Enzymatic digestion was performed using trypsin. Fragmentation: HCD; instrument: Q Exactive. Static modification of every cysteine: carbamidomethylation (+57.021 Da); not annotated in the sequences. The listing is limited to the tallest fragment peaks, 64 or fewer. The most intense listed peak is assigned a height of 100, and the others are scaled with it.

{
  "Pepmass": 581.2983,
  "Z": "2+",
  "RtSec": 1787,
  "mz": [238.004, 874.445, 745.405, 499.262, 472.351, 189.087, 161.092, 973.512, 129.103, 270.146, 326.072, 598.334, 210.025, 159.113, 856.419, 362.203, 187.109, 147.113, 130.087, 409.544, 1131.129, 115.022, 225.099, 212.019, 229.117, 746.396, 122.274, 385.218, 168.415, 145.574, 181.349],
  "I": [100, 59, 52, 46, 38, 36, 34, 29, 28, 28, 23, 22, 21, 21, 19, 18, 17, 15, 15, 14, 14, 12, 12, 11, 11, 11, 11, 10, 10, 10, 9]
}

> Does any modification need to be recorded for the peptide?
None.

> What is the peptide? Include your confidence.
TSVEFVHSQK
ID confidence: 99%

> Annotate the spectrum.
y(1) (147.113), y(3) (362.203), y(4) (499.262), y(5) (598.334), y(6) (745.405), y(7) (874.445), y(8) (973.512), b(2) (189.087), y(1)-H2O (129.103), y(1)-NH3 (130.087), b(3)-H2O (270.146), a(2) (161.092), int SV-CO (159.113), int SV (187.109), int HS (225.099), int VE (229.117)

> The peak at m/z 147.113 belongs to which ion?
The m/z 147.113 peak is y(1), meaning the last residue (K), charge 1+.